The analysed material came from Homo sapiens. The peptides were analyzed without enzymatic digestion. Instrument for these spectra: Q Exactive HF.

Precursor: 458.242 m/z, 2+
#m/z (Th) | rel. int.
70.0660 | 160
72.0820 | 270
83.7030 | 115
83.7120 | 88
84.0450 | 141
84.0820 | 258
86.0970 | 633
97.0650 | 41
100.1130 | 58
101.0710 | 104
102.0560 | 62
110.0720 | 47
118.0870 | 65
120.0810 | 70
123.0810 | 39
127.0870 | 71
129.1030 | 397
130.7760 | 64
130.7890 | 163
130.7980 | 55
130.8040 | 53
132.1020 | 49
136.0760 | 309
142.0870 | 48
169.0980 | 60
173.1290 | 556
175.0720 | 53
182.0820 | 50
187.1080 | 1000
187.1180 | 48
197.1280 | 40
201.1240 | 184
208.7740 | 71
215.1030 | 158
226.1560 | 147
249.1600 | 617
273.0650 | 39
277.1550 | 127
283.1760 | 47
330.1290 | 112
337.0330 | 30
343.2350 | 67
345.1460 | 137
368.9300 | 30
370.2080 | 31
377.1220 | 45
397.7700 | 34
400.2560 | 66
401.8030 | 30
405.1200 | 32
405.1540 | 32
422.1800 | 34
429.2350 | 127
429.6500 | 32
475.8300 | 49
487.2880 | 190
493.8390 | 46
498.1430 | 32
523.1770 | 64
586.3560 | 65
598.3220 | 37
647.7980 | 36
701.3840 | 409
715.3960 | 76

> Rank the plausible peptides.
DVDVSGPKV
Probability correct: 99%
Other candidates: none close

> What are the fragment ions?
70.07 immonium P, 72.08 immonium V, 84.08 immonium K-NH3, 118.09 y1, 187.11 a2, 215.10 b2, 283.18 internal GPK, 330.13 b3, 343.24 y3, 370.21 internal SGPK, 400.26 y4, 487.29 y5, 586.36 y6, 701.38 y7